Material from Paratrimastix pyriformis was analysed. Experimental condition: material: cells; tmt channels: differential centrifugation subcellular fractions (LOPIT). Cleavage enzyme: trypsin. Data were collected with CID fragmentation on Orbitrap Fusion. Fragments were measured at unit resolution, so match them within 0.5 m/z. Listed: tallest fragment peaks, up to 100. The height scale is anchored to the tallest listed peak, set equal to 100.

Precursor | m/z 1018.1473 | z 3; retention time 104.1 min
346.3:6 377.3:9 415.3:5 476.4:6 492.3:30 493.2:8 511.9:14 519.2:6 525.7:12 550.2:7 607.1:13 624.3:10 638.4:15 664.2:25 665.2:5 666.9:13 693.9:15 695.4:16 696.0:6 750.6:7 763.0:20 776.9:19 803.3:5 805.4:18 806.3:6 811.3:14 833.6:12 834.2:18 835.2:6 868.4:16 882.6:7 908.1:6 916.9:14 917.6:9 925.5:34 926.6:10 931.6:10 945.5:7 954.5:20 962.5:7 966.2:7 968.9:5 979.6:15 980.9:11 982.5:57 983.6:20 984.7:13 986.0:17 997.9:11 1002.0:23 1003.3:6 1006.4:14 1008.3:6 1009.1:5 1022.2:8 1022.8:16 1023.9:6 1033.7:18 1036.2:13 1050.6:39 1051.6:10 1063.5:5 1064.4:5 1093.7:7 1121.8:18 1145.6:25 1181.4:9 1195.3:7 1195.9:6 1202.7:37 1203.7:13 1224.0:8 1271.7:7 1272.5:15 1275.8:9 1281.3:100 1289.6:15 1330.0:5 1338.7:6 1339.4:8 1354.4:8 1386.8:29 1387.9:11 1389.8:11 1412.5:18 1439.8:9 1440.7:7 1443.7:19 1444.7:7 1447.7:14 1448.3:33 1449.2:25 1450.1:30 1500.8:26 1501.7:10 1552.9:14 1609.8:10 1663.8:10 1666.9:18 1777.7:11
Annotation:
346.3: y4
377.3: b1
476.4: y5-NH3
492.3: b2
550.2: y6
638.4: b9²⁺
664.2: y8
665.2: y8 isotope
666.9: b10²⁺
693.9: y16²⁺
695.4: b11²⁺
776.9: b12²⁺
805.4: b13²⁺
811.3: y9
834.2: b14²⁺
868.4: y10
882.6: b15²⁺
925.5: y11
926.6: y11 isotope
954.5: b17²⁺
962.5: b6-NH3
979.6: b6
982.5: y12
983.6: y12 isotope
1002.0: y23²⁺
1033.7: b7-NH3
1036.2: b18²⁺
1050.6: b7
1051.6: b7 isotope
1121.8: b21²⁺
1145.6: y13
1195.3: b22²⁺
1202.7: y14
1203.7: y14 isotope
1224.0: b23²⁺
1275.8: b9
1281.3: y28²⁺
1289.6: y15
1338.7: y29²⁺
1354.4: b26²⁺
1386.8: y16
1387.9: y16 isotope
1389.8: b11
1439.8: b29²⁺
1443.7: y17
1444.7: y17 isotope
1500.8: y18
1501.7: y18 isotope
1552.9: b12
1609.8: b13
1663.8: y19
1666.9: b14
1777.7: y21
Best match: [TMT6plex]-FDRPYAAPQGGYGGPSGYGGGFGGGFGGGR, near certain
Monoisotopic mass: 3051.4215 Da; Precursor mass error: -0.5 ppm; Backbone bonds with an ion: 22 of 29; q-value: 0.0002; Protein's organism: Paratrimastix pyriformis; Residues whose order the peaks leave open: R3-A6, P8-Q9, G25-F26